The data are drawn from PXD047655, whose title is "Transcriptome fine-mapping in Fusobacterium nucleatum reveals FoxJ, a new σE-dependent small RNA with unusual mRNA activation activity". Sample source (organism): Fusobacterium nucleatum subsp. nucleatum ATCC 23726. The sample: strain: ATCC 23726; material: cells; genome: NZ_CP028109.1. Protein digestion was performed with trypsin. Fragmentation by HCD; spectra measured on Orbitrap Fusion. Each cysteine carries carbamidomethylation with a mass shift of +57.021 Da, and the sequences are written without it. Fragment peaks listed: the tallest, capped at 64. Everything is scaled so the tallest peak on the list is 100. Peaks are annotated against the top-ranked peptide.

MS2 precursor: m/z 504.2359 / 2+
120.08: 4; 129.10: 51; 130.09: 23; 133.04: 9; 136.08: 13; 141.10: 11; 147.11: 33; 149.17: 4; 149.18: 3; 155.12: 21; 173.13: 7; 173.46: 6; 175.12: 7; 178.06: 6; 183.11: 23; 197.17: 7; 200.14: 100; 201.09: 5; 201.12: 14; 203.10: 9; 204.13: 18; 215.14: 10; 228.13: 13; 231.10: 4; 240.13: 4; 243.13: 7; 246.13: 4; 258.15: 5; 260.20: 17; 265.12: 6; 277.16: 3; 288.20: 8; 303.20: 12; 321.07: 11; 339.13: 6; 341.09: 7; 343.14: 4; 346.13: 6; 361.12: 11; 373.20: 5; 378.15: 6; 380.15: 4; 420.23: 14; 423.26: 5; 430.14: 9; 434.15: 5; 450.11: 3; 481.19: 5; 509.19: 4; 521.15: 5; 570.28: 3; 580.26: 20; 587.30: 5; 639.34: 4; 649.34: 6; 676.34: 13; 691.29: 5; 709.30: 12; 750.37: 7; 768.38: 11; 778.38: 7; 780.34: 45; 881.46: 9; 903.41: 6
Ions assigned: 129.10 = y1-H2O+, 130.09 = y1-NH3+, 133.04 = immonium C(cam), 147.11 = y1+, 200.14 = a2+, 228.13 = b2+, 260.20 = y2+, 361.12 = int(AEC), 420.23 = y3+, 434.15 = int(CCL), 450.11 = int(ECC), 521.15 = int(AECC), 580.26 = y4+, 691.29 = y5-H2O+, 709.30 = y5+, 780.34 = y6+
Ranking:
1) NIAECCLK, 99%
Mass error: -0.3 ppm
Backbone bonds with an ion: 6 of 7
Source protein: Polysaccharide biosynthesis protein (cap5D, D5RFH5)
Organism: Fusobacterium nucleatum
Order taken from the database: N1-I2